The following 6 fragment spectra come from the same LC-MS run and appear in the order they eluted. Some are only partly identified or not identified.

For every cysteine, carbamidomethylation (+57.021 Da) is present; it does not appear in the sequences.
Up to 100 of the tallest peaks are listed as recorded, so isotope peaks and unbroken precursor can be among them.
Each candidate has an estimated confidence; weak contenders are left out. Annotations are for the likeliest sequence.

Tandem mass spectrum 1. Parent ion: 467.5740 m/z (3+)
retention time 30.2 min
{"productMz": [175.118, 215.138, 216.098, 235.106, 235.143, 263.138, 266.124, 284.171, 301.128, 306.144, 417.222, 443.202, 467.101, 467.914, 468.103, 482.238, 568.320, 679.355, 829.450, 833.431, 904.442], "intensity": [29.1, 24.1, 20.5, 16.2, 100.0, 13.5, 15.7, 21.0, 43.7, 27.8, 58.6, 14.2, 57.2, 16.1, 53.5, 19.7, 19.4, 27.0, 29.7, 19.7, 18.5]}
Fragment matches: 284.17 = y2; 568.32 = y5; 833.43 = y7; 417.22 = y7^2; 263.14 = b2; 904.44 = b8; 679.36 = y6-NH3; 235.14 = a2; 235.11 = YA internal; 266.12 = HQ internal; 301.13 = YH internal; 306.14 = YAA internal; 443.20 = AAYH internal
Possible sequences:
#1 VYAAYHQAVNHK [90%]
PTMs: none | Calculated mass: 1399.6997 Da | Error: +0.3 ppm | Precursor neutral mass: 1399.700 Da

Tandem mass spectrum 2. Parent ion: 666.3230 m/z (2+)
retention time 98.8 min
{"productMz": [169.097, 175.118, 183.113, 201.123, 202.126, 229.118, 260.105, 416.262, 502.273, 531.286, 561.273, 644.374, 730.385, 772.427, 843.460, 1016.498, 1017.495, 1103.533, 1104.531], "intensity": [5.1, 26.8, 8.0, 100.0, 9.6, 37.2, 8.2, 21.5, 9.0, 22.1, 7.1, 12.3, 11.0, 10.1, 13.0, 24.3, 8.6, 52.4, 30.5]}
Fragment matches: 175.12 = y1; 416.26 = y3; 531.29 = y4; 644.37 = y5; 772.43 = y6; 1016.50 = y8; 1103.53 = y9; 229.12 = b2; 201.12 = a2; 202.13 = a2 13C; 1017.50 = y8 13C; 1104.53 = y9 13C
Possible sequences:
#1 DLSDEQIDQLR [99%]
PTMs: none | Calculated mass: 1330.6365 Da | Error: -3.8 ppm | Precursor neutral mass: 1330.631 Da

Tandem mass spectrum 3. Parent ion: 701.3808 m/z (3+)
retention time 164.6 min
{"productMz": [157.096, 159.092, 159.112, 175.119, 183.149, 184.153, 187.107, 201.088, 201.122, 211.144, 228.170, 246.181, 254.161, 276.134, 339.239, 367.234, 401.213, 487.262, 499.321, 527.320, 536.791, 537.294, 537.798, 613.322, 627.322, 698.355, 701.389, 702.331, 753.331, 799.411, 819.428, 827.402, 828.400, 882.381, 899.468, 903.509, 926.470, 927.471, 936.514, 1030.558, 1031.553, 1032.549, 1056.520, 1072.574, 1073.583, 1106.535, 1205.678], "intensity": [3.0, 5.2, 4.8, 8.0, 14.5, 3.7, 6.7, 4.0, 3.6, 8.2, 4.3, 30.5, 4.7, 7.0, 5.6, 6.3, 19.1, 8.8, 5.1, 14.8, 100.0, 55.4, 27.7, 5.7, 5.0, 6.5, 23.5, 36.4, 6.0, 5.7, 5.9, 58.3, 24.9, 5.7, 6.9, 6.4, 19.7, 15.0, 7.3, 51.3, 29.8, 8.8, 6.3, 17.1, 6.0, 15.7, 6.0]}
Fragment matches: 246.18 = y2; 819.43 = y7; 1072.57 = y9; 536.79 = y9^2; 527.32 = b5; 1030.56 = b9; 228.17 = y2-H2O; 401.21 = y7-H2O^2; 499.32 = a5; 201.09 = EA internal; 254.16 = PR internal; 276.13 = FQ internal; 627.32 = PRPFE internal; 537.29 = y9^2 13C; 537.80 = y9^2 13C2; 1031.55 = b9 13C; 1032.55 = b9 13C2; 1073.58 = y9 13C
Possible sequences:
#1 KGDLLFQIDPRPFEAEVK [60%]
Precursor neutral mass: 2101.121 Da

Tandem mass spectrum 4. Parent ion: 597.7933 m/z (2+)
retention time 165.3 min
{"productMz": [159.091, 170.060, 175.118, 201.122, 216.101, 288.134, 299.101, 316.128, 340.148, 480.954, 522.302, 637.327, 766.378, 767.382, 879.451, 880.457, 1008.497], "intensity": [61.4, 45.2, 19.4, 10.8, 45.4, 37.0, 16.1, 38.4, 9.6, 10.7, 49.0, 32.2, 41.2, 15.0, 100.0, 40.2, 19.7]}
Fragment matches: 175.12 = y1; 522.30 = y4; 637.33 = y5; 879.45 = y7; 1008.50 = y8; 316.13 = b2; 288.13 = a2; 201.12 = LS internal; 159.09 = W immonium; 880.46 = y7 13C
Possible sequences:
#1 WELEDLSFR [99%]
PTMs: none | Calculated mass: 1193.5717 Da | Error: +0.3 ppm | Precursor neutral mass: 1193.572 Da

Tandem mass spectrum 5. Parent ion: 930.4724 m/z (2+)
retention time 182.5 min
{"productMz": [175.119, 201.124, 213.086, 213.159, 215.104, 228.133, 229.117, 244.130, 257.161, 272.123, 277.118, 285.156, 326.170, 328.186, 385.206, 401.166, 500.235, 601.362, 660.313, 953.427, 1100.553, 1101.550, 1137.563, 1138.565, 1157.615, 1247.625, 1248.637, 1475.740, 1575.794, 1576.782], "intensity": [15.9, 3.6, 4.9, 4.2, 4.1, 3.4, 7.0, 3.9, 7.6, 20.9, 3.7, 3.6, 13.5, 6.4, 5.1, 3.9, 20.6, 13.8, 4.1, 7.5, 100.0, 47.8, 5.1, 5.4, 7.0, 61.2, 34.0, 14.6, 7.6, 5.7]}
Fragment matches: 175.12 = y1; 601.36 = y5; 1100.55 = y10; 1247.63 = y11; 1475.74 = y13; 272.12 = b3; 385.21 = b4; 500.24 = b5; 244.13 = a3; 201.12 = ID-CO internal; 213.16 = VI internal; 215.10 = DV internal; 229.12 = ID internal; 328.19 = DVI internal; 1101.55 = y10 13C; 1248.64 = y11 13C
Possible sequences:
#1 GDVIDIFPAESDLEAIR [90%]
PTMs: none | Calculated mass: 1858.9313 Da | Error: -0.5 ppm | Precursor neutral mass: 1858.930 Da

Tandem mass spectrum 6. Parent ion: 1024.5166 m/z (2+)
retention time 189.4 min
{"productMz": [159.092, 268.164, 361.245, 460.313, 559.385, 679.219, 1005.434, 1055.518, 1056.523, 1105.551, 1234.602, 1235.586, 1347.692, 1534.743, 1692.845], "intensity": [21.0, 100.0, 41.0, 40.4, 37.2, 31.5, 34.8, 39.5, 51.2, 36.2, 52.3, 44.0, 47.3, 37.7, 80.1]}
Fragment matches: 361.25 = y3; 460.31 = y4; 559.39 = y5; 1105.55 = y10; 1234.60 = y11; 1347.69 = y12; 268.16 = b3-H2O; 159.09 = W immonium
Possible sequences:
#1 ATIAGTWLEDNMADVVTIK [90%]
PTMs: none | Calculated mass: 2047.0296 Da | Error: -5.3 ppm | Precursor neutral mass: 2047.019 Da

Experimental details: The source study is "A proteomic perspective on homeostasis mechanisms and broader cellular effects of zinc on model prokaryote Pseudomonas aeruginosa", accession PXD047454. The sample was sourced from Pseudomonas aeruginosa PAO1. Recorded for this sample: material: cells; medium: M9 minimal medium; time: 16 h (mid-log phase). enzyme=trypsin. Analysis was carried out on Q Exactive.